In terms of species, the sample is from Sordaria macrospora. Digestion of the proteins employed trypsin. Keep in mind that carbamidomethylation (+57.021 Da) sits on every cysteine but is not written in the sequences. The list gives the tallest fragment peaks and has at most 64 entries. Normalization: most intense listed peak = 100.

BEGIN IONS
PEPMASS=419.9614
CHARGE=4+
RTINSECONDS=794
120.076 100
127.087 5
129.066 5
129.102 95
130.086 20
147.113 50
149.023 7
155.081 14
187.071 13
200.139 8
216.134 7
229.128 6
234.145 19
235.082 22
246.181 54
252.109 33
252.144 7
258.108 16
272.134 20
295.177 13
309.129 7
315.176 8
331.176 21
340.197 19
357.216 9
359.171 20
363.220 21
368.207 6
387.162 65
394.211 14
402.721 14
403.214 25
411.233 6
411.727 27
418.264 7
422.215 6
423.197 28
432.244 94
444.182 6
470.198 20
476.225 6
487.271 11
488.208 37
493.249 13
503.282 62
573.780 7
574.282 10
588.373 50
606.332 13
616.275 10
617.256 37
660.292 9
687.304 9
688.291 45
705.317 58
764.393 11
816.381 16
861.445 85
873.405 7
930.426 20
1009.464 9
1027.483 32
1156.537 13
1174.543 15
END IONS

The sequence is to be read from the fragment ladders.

The precursor ion at m/z 419.9614 carries charge 4+, so its neutral mass is 1675.816 Da.

y series, reading in from the C-terminus, initial value water plus a proton (19.018):
y1 147.113: +128.095 = K
y2 246.181: +99.068 = V
y? 432.244: +186.063 = a gap, perhaps W, or A + D, or E + G
y? 503.282: +71.038 = A
y? 764.393: +261.111 = a gap, perhaps F + N
y? 861.445: +97.052 = P
End of the y ladder to MH+: 815.38 = a gap, left open

Beginning at a proton (1.007), read the b ions from the N-terminus:
b2 272.134: +271.127 = a gap, perhaps D + R
b3 387.162: +115.028 = D
b4 488.208: +101.046 = T
b5 617.256: +129.048 = E
b6 688.291: +71.035 = A
b7 816.381: +128.090 = K
b? 1027.483: +211.102 = a gap, perhaps N + P
b? 1174.543: +147.060 = F

b 1027.483 plus y 764.393 differs from the neutral mass plus two protons by 114.04 = maybe N, or G + G

The steps fix [gap 271.127]DTEAKP[gap 114.04]FA[gap 186.063]VK, where a mass stands for residues that they leave open.

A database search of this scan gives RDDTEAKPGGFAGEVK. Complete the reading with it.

271.127 Da is RD, whose residues add up to 271.128.
114.04 Da is GG, whose residues add up to 114.043.
186.063 Da is GE, whose residues add up to 186.064.
Total: 1675.817 Da calculated, 1675.816 Da from the precursor.

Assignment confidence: 99%
Annotated peaks:
* 147.11 = y(1) +K
* 246.18 = y(2) +V
* 432.24 = y(4) +GE
* 503.28 = y(5) +A
* 252.14 = y(5)++
* 764.39 = y(8) +GGF
* 861.45 = y(9) +P
* 272.13 = b(2) +RD
* 387.16 = b(3) +D
* 488.21 = b(4) +T
* 617.26 = b(5) +E
* 309.13 = b(5)++
* 688.29 = b(6) +A
* 816.38 = b(7) +K
* 1027.48 = b(10) +PGG
* 1174.54 = b(11) +F
* 129.10 = y(1)-H2O
* 130.09 = y(1)-NH3
* 357.22 = y(3)-H2O
* 470.20 = b(4)-H2O
* 1009.46 = b(10)-H2O
* 1156.54 = b(11)-H2O
* 359.17 = a(3)
* 660.29 = a(6)
* 127.09 = int. PG-CO
* 129.07 = int. AG
* 155.08 = int. PG
* 187.07 = int. GE
* 200.14 = int. AK
* 258.11 = int. AGE
* 340.20 = int. KPGG